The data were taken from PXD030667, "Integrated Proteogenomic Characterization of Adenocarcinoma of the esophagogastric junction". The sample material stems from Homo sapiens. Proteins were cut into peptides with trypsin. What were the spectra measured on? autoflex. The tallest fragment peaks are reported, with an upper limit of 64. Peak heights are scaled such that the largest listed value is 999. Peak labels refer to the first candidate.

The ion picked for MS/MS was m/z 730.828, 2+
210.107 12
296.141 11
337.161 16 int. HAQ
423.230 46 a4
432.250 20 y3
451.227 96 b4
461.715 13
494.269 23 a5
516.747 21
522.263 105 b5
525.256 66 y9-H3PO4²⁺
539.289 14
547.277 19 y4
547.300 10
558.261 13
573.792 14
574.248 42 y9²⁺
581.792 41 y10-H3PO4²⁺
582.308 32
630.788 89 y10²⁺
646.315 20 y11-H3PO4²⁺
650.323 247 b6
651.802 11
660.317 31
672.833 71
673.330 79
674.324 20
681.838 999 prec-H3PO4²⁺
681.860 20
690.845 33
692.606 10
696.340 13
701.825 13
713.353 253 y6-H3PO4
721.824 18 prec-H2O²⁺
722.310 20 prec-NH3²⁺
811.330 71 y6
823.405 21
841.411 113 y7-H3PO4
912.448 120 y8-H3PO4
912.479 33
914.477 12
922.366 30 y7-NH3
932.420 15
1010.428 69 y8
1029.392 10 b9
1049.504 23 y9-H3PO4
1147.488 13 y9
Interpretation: AEIHAQPS[Phospho]DKER
P(correct): 0.99
Calculated mass: 1459.6457 Da
Share of listed intensity explained: 83%
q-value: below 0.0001
Observed mass: 1459.641 Da